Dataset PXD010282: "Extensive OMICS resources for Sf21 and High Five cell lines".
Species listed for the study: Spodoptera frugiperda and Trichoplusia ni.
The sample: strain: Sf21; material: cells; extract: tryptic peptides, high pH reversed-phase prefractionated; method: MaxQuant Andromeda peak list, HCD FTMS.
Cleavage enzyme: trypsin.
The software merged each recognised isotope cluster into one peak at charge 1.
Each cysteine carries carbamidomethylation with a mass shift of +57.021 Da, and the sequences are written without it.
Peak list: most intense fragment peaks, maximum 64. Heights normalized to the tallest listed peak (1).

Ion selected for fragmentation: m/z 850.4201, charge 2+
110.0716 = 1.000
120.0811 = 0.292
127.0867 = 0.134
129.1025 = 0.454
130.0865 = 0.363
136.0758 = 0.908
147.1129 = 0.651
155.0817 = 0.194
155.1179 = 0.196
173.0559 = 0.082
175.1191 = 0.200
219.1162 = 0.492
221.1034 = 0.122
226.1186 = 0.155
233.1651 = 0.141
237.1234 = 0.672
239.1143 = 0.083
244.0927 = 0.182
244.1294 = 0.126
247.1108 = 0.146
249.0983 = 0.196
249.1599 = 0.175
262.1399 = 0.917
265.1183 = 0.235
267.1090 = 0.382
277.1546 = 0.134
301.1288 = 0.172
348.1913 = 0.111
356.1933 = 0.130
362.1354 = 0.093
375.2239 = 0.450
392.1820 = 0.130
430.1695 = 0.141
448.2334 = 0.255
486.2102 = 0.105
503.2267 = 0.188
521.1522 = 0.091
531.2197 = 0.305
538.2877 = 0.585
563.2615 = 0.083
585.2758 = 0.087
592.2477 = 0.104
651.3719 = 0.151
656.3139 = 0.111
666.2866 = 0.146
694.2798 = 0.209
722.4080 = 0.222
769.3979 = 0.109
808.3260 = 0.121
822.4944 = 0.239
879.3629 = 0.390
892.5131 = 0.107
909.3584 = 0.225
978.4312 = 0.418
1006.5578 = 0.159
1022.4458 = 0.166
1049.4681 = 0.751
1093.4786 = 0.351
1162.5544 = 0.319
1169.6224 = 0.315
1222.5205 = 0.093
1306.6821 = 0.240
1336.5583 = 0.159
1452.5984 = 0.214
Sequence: TYEHYNAVAIYLDK [secure, 99%]
Modifications: none; Formula: C79H114N18O24; Explained intensity: 73%; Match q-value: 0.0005; Observed mass: 1698.826 Da
Peaks accounted for: 110.0716 = imm. H; 262.1399 = y(2); 136.0758 = imm. Y; 1049.4681 = b(9); 237.1234 = a(2); 147.1129 = y(1); 538.2877 = y(4); 129.1025 = y(1)-H2O; 375.2239 = y(3); 978.4312 = b(8); 879.3629 = b(7); 267.1090 = EH internal; 130.0865 = y(1)-NH3; 1162.5544 = b(10); 1169.6224 = y(10); 531.2197 = b(4); 1306.6821 = y(11); 265.1183 = b(2); 722.4080 = y(6); 694.2798 = b(5); 249.0983 = EH-H2O internal; 503.2267 = a(4); 249.1599 = IY-CO internal; 301.1288 = HY internal; 1006.5578 = y(9); 651.3719 = y(5); 247.1108 = b(2)-H2O; 666.2866 = a(5); 430.1695 = YEH internal; 277.1546 = IY internal; 392.1820 = YLD internal; 356.1933 = NAVA internal; 244.1294 = y(2)-H2O; 808.3260 = b(6); 348.1913 = AIY internal; 892.5131 = y(8); 486.2102 = HYNA internal; 239.1143 = EH-CO internal